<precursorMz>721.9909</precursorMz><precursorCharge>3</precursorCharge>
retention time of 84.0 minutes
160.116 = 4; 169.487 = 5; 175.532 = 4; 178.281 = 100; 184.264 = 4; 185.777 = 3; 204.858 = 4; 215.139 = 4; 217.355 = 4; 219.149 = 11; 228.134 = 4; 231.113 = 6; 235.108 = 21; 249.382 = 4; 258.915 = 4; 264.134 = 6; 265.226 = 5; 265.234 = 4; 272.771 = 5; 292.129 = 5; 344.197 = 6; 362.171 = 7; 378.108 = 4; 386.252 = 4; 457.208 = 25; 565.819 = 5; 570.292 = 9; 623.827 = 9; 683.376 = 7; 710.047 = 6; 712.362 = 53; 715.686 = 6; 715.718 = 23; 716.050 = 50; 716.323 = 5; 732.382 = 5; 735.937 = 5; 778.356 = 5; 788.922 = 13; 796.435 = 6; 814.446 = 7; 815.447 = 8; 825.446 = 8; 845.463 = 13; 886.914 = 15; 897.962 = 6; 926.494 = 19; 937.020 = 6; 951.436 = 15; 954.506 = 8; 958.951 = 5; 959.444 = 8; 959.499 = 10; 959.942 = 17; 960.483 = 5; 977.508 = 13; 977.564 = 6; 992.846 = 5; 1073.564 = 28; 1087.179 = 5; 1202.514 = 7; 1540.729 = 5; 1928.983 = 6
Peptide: DFEDM(+15.99)TYGLGDLMDELRK, low, 55% / something unlisted, low, 45%
Neutral mass: 2162.951 Da
Peak labels: a2 = 235.108, y15++ = 886.914, y16++ = 951.436, y11++ = 623.827, p-NH3+++ = 716.323

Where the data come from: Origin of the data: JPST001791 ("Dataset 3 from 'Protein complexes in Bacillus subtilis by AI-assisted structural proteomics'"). Sample source (organism): Bacillus subtilis subsp. subtilis str. 168. Sample conditions: strain: 168; material: cells, soluble proteome; treatment: in-cell crosslinking with DSSO; extract: crosslinked peptides enriched by cation exchange and size exclusion chromatography. Protease used: trypsin. Spectra from Orbitrap Fusion Lumos.